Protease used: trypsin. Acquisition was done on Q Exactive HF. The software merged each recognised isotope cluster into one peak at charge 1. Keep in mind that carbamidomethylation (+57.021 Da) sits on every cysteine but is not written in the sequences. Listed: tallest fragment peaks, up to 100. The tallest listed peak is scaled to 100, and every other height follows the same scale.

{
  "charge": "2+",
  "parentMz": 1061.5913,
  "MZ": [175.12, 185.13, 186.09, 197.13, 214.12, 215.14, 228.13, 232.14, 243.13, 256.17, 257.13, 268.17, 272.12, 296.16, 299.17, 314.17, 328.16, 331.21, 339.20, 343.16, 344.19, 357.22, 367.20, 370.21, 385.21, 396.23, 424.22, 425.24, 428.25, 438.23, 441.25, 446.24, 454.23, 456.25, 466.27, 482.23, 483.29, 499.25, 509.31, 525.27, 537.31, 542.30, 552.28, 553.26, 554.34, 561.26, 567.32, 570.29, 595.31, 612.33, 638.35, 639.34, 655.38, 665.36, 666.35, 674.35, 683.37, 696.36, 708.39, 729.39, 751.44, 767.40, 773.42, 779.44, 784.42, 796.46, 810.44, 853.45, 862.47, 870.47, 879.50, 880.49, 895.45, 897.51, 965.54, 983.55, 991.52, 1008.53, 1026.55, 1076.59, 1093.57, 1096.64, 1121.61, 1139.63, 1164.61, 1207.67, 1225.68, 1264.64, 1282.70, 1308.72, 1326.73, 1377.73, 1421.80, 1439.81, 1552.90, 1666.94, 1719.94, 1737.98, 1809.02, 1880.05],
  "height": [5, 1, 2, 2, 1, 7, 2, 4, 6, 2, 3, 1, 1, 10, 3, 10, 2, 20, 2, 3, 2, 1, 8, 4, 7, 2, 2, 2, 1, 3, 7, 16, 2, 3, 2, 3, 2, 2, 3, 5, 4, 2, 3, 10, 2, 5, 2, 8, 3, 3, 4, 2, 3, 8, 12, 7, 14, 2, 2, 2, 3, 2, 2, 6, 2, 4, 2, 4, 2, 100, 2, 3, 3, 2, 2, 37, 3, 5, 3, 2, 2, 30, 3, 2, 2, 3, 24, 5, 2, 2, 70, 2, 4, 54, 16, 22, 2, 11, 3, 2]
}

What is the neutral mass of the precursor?
2121.168 Da [(m/z − 1.00728) × 2].

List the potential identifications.
EIAAANLLTELLPVLDDVGR
Conf.: confident, 99%

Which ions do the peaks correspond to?
175.12 [y1] | 185.13 [internal IA] | 186.09 [internal AN] | 197.13 [internal PV] | 214.12 [internal AAA] | 215.14 [a2] | 228.13 [internal NL] | 232.14 [y2] | 243.13 [b2] | 256.17 [internal IAA] | 257.13 [internal AAN] | 272.12 [internal DVG] | 296.16 [b3-18] | 299.17 [internal ANL] | 314.17 [b3] | 328.16 [internal AAAN] | 331.21 [y3] | 344.19 [internal LTE] | 357.22 [a4] | 367.20 [b4-18] | 370.21 [internal AANL] | 385.21 [b4] | 425.24 [internal PVLD] | 428.25 [a5] | 446.24 [y4] | 456.25 [b5] | 542.30 [a6] | 552.28 [b6-18] | 553.26 [b6-17] | 561.26 [y5] | 570.29 [b6] | 655.38 [a7] | 665.36 [b7-18] | 666.35 [b7-17] | 674.35 [y6] | 683.37 [b7] | 773.42 [y7] | 779.44 [b8-17] | 796.46 [b8] | 853.45 [y8-17] | 870.47 [y8] | 879.50 [b9-18] | 880.49 [b9-17] | 897.51 [b9] | 965.54 [y9-18] | 983.55 [y9] | 1008.53 [b10-18] | 1026.55 [b10] | 1096.64 [y10] | 1139.63 [b11] | 1207.67 [y11-18] | 1225.68 [y11] | 1308.72 [y12-18] | 1326.73 [y12] | 1421.80 [y13-18] | 1439.81 [y13] | 1552.90 [y14] | 1666.94 [y15] | 1737.98 [y16] | 1809.02 [y17] | 1880.05 [y18]